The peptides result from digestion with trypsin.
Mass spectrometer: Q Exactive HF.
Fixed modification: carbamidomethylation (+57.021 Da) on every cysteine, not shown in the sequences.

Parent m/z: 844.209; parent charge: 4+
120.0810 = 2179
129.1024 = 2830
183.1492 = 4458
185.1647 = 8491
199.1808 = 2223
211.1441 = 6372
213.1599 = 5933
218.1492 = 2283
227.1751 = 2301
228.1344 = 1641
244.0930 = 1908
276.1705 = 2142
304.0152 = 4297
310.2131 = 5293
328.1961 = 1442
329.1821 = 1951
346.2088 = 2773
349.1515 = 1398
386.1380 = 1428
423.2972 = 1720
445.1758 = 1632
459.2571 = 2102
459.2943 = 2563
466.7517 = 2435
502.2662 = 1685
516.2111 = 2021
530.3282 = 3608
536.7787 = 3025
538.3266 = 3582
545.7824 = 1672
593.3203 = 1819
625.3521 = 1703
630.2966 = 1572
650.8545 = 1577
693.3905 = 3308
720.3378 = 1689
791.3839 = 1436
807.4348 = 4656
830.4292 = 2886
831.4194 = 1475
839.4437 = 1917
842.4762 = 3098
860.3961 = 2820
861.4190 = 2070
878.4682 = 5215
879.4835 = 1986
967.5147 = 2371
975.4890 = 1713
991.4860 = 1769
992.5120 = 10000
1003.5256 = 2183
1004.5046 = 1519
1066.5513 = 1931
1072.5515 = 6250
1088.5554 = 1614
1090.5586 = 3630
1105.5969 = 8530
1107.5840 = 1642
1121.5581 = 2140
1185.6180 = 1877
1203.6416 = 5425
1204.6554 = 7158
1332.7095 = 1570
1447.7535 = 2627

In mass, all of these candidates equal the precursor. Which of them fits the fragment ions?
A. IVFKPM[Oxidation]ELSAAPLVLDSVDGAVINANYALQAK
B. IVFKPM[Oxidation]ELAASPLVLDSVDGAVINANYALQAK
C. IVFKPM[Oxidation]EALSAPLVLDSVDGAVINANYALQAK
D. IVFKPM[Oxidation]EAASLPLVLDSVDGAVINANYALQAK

It is D, IVFKPM[Oxidation]EAASLPLVLDSVDGAVINANYALQAK. The b and y ion matches total 15 for A, 15 for B, 16 for C and 19 for D.

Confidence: 99%
Peak identities:
120.0810	F immonium
129.1024	y1-H2O
183.1492	int. LP-CO
185.1647	a2
211.1441	int. LP
213.1599	b2
218.1492	y2
228.1344	int. IN
244.0930	int. DGA
276.1705	int. FK
310.2131	int. PLV
328.1961	y3-H2O
329.1821	y3-NH3
346.2088	y3
349.1515	int. ANY
423.2972	int. LPLV
445.1758	int. PM[Oxidation]EA
459.2943	y4
466.7517	b8++
502.2662	b9++
516.2111	int. PM[Oxidation]EAA
530.3282	y5
536.7787	b10-H2O++
545.7824	b10++
593.3203	b11-H2O++
625.3521	int. PLVLDS
650.8545	b12++
693.3905	y6
807.4348	y7
878.4682	y8
975.4890	y9-NH3
992.5120	y9
1003.5256	b9
1072.5515	b10-H2O
1090.5586	b10
1105.5969	y10
1203.6416	b11
1204.6554	y11
1447.7535	y14